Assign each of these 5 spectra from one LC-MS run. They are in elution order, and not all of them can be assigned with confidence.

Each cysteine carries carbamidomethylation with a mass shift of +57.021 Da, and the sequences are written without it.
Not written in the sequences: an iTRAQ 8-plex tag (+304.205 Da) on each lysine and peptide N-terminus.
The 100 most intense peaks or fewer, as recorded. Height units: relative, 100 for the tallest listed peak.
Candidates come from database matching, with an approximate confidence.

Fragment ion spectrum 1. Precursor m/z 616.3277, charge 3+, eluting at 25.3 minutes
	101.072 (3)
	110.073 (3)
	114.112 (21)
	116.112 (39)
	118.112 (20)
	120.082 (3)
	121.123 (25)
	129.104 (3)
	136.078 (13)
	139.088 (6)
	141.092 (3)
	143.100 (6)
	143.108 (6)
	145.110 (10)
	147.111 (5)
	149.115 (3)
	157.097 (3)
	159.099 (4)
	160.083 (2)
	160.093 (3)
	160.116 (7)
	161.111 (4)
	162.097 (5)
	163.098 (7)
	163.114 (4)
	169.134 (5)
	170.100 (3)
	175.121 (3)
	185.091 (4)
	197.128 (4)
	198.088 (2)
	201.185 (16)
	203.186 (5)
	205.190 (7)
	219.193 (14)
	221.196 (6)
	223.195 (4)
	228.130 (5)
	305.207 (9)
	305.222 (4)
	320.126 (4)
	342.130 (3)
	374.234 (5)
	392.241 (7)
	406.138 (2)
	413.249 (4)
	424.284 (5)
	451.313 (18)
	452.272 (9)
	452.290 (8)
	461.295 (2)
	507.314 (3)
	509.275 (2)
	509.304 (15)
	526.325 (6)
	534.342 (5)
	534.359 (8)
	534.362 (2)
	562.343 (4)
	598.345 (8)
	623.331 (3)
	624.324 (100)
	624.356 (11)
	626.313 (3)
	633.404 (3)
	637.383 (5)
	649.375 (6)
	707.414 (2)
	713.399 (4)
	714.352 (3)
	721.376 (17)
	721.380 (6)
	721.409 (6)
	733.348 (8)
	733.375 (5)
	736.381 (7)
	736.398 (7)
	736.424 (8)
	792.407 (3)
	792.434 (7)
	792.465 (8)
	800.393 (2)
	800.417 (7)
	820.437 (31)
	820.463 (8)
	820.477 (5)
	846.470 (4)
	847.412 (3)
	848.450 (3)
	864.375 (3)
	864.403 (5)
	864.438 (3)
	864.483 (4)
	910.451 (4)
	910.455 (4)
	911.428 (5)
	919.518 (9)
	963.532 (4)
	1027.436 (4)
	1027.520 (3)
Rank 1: FGDPVVQSDM(ox)K, almost certain
Assigned peaks:
tag reporter	114.112
tag reporter	116.112
tag reporter	118.112
tag reporter	121.123
a1	424.284
y1	451.313
b1	452.272
b2	509.304
y2	598.345
b3	624.324
PVVQSD internal	626.313
y3-CH4SO	649.375
b4	721.380
y4	800.417
b5	820.463
y5-H2O	910.455
y5-NH3	911.428
b6	919.518
y6-CH4SO	963.532
y6	1027.520

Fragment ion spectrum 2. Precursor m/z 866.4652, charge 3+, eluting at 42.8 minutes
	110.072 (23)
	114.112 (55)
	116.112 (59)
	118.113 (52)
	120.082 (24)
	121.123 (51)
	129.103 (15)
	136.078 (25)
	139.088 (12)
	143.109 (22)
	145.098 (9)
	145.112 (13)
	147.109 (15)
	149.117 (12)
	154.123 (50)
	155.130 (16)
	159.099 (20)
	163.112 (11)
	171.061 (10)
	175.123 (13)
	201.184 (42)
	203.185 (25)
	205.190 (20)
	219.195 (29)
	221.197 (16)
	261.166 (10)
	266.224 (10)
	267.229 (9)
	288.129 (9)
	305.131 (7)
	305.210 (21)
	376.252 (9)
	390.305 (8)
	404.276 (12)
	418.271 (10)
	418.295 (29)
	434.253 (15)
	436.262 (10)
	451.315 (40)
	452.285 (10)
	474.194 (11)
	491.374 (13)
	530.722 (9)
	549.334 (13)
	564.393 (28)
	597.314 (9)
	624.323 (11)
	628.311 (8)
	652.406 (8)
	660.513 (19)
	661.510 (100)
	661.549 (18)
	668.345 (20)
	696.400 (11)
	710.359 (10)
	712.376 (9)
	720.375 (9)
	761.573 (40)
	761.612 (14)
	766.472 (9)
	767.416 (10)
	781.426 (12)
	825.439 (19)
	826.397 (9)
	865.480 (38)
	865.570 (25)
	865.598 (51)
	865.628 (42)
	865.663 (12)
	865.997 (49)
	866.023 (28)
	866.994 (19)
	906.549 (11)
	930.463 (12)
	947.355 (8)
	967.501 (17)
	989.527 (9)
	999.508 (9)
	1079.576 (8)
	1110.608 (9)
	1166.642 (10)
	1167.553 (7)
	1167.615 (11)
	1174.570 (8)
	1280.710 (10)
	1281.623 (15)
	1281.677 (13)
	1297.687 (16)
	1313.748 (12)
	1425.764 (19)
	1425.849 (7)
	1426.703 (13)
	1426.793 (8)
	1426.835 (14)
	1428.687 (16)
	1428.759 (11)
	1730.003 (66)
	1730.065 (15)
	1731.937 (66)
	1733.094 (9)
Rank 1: no peptide assigned

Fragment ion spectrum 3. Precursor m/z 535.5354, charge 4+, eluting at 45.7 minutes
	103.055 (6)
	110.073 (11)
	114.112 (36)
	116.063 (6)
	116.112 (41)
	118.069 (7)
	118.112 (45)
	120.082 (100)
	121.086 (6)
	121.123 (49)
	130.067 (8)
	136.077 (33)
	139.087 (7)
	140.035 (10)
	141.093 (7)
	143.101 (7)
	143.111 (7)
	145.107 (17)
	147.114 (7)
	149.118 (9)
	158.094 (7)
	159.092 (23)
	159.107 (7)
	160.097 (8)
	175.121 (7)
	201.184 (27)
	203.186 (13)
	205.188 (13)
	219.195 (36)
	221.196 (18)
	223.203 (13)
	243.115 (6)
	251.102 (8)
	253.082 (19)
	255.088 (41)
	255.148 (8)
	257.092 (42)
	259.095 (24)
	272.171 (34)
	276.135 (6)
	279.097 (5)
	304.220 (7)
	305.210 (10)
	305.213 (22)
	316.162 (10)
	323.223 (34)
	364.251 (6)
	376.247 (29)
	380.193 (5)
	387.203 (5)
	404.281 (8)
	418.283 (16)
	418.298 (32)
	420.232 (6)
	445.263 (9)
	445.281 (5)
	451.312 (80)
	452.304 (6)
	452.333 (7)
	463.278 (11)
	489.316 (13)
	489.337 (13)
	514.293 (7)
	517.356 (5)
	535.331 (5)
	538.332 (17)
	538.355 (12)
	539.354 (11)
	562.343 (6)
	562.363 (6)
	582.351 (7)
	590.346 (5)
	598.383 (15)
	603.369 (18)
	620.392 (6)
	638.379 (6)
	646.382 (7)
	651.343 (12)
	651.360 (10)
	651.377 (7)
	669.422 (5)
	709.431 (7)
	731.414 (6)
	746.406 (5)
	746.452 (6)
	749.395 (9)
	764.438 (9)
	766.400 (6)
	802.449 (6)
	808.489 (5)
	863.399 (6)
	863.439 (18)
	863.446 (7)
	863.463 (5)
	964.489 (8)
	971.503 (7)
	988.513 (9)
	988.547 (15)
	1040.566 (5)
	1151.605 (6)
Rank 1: LANQAADYFGDAFK, almost certain
Assigned peaks:
tag reporter	114.112
tag reporter	116.112
tag reporter	118.112
imm. Y	136.077
cleaved tag	305.213
b1	418.298
y1	451.312
b2	489.337
y2	598.383
b3	603.369
y3	669.422
b7-NH3	971.503
b7	988.547
b8	1151.605

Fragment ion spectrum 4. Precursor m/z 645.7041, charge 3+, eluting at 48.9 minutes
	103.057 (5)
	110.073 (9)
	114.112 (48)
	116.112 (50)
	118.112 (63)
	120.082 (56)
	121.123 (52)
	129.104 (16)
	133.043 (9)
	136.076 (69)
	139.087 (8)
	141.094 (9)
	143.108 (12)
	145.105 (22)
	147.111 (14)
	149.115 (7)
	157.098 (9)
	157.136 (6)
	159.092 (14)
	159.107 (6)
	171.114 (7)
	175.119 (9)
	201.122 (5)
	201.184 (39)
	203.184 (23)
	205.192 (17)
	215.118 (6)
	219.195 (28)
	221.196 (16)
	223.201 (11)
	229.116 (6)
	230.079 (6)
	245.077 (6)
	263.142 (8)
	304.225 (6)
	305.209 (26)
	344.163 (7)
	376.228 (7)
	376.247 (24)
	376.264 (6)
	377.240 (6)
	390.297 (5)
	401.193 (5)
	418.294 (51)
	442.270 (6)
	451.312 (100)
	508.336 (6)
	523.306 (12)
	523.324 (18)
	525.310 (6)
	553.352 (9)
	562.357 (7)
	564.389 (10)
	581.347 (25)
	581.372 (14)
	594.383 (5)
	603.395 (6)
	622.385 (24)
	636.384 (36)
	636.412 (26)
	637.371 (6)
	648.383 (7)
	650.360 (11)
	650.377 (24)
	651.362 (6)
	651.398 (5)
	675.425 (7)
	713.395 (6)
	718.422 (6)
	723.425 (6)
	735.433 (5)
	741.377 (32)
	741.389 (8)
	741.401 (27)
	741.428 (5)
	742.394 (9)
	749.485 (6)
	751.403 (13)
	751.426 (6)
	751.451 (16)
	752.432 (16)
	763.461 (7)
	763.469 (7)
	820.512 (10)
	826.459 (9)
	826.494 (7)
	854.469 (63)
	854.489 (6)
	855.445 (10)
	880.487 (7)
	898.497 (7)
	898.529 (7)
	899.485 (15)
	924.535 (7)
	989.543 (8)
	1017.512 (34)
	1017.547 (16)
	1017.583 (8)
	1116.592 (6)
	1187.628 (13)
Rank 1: not identified

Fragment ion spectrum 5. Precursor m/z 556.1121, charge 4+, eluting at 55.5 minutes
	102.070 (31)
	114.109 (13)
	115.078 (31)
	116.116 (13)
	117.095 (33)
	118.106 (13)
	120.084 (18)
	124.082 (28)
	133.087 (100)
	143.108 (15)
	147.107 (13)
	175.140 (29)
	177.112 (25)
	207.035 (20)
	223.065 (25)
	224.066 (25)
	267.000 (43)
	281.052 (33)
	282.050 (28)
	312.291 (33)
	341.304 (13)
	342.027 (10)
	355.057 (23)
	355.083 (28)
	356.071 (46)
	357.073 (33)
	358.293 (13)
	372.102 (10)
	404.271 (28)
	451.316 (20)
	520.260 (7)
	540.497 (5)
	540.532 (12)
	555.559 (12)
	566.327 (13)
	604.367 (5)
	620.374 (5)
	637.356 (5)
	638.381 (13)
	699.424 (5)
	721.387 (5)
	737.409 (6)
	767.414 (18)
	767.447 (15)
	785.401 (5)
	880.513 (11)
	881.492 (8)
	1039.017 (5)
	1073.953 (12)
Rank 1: NFKQVLKK, less likely
Assigned peaks:
tag reporter	114.109
tag reporter	116.116
tag reporter	118.106
y1	451.316
b2	566.327
b5-H2O^2	604.367

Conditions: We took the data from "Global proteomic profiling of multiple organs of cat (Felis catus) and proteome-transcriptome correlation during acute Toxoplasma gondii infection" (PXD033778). The analysed material came from Felis catus. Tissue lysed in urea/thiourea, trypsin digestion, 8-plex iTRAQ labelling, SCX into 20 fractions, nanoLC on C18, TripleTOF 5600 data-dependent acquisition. Sample details: time: 7 days post-infection. Enzyme used for proteolysis: trypsin. MS instrument: TripleTOF 5600.